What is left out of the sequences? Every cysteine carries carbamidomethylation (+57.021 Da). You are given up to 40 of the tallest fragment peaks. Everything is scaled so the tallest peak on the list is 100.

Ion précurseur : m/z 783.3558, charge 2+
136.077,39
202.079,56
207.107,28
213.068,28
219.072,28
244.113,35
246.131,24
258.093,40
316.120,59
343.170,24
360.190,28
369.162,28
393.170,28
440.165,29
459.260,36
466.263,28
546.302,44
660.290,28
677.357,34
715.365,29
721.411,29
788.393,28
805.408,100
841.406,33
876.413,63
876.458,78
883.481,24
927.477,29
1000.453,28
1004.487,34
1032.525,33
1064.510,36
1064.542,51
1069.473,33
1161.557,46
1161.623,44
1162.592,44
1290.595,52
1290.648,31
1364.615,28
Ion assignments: y10 1064.510, y12 +NW 1364.615, b2 +SN 202.079, b3 +N 316.120
Peptide: SNNWSLEDVTASDK
Reliability: 60%
Neutral mass: 1564.697 Da

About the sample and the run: Sample from Homo sapiens. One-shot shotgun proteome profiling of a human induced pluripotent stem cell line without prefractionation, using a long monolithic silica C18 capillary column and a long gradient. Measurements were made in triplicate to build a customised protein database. Conditions of this sample: strain: 201B7 induced pluripotent stem cell line (passage 32); material: cell lysate tryptic digest. The proteins had been digested by trypsin. Instrument: TripleTOF 5600.